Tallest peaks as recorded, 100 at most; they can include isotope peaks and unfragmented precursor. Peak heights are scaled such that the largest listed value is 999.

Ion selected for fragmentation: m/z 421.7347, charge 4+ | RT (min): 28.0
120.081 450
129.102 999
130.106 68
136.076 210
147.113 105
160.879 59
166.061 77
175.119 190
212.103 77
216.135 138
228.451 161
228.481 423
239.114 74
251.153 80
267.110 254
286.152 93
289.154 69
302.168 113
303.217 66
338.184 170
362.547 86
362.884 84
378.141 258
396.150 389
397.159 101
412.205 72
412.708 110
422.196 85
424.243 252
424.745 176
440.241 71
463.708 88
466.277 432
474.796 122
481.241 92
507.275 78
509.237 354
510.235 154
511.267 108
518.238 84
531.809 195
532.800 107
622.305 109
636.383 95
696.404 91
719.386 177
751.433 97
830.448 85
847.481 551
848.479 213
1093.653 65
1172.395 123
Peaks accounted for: 147.113 = y1+, 303.217 = y2+, 466.277 = y3+, 636.383 = y5+, 847.481 = y7+, 424.243 = y7++, 531.809 = y9++, 267.110 = b2+, 396.150 = b3+, 509.237 = b4+, 129.102 = y1-H2O+, 830.448 = y7-NH3+, 378.141 = b3-H2O+, 239.114 = a2+, 481.241 = a4+, 212.103 = internal PN, 216.135 = internal SK, 136.076 = immonium Y, 130.106 = y1-H2O+ M+1, 424.745 = y7++ M+1, 848.479 = y7+ M+1
Possible identities:
* HEELLSKPNGIYRK, probability 99%
Calculated monoisotopic mass: 1682.9104 Da | Mass error: -0.4 ppm | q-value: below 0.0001 | Protein: ATP-binding cassette sub-family B member 10, mitochondrial (ABCB10, Q9NRK6) | Residues: 715-728 | Taxon: Homo sapiens | Observed mass: 1682.910 Da

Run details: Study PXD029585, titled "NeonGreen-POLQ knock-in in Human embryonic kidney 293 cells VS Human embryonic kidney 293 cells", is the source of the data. Derived from Homo sapiens. Recorded for this sample: strain: HEK-293T; material: nuclear extract; extract: mNeonGreen-Trap immunoprecipitation. Digestion protease: trypsin. Peptides were fragmented with HCD and the spectra were recorded on Orbitrap Exploris 480.